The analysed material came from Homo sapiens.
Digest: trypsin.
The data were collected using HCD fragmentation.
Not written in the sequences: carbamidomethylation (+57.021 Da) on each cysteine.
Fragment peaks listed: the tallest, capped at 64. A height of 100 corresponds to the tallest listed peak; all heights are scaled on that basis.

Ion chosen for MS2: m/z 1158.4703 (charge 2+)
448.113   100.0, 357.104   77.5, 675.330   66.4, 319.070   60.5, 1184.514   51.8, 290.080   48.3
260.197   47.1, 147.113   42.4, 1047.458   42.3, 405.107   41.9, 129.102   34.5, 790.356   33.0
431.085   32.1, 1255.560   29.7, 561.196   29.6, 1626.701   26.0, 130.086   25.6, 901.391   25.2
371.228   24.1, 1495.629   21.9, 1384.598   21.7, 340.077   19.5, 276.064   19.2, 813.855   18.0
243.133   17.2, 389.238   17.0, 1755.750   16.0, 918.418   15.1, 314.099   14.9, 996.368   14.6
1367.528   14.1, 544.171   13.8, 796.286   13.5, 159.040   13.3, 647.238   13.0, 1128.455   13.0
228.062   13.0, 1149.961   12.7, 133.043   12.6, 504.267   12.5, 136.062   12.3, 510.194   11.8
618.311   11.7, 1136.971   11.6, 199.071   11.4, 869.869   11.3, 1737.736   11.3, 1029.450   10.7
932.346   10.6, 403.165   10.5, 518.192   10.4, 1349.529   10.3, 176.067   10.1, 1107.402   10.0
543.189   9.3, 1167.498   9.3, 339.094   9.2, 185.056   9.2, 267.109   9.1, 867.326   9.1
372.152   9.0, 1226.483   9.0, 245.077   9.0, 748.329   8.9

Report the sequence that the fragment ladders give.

At charge 2+, a precursor m/z of 1158.4703 gives a neutral mass of 2314.926 Da.

Start at 19.018 (water plus a proton) and follow the y series from the C-terminus:
y1 147.113: +128.095 = K
y2 260.197: +113.084 = L/I
y3 389.238: +129.041 = E
y4 504.267: +115.029 = D
y5 618.311: +114.044 = N
y6 675.330: +57.019 = G
y7 790.356: +115.026 = D
y8 918.418: +128.062 = Q
y9 1047.458: +129.040 = E
y10 1184.514: +137.056 = H
y11 1255.560: +71.046 = A
y12 1384.598: +129.038 = E
y14 1626.701: +242.103 = maybe N + Q; order not shown
y15 1755.750: +129.049 = E
From the last y ion to the intact peptide (MH+): 560.18 = a gap, not read here

b ladder (N-terminus first), start = proton (1.007):
b1 159.040: +158.033 = D with the terminal +43.01
b2 319.070: +160.030 = C(+57.02)
b3 448.113: +129.043 = E
b4 561.196: +113.083 = L/I
b ion 932.346: +371.150 = a gap, not read here

These singly charged ions give only part of the sequence: (carb)-DCELE[242.103]EAHEQDGNDELK. Each L may be isoleucine.

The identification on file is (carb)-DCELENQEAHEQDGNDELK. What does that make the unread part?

- NQ: calculated 242.102, observed 242.103
Whole peptide: calculated 2314.924 Da, measured 2314.926.

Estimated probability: 0.99
Matched peaks: y1-H2O (129.10); y1-NH3 (130.09); C(cam) immonium (133.04); y1 (147.11); b1 (159.04); internal EL (243.13); internal DE (245.08); y2 (260.20); internal HE (267.11); internal CE (290.08); b2 (319.07); y3-H2O (371.23); internal ENQ (372.15); y3 (389.24); internal CEL (403.17); b3 (448.11); y4 (504.27); internal HEQD (510.19); b4-H2O (543.19); b4 (561.20); y5 (618.31); y6 (675.33); y7 (790.36); y14 2+ (813.86); y15-NH3 2+ (869.87); y8-NH3 (901.39); y8 (918.42); b7 (932.35); y9-H2O (1029.45); y9 (1047.46); parent-NH3 2+ (1149.96); y10-NH3 (1167.50); y10 (1184.51); y11 (1255.56); y12 (1384.60); y13-NH3 (1495.63); y14 (1626.70); y15-H2O (1737.74); y15 (1755.75)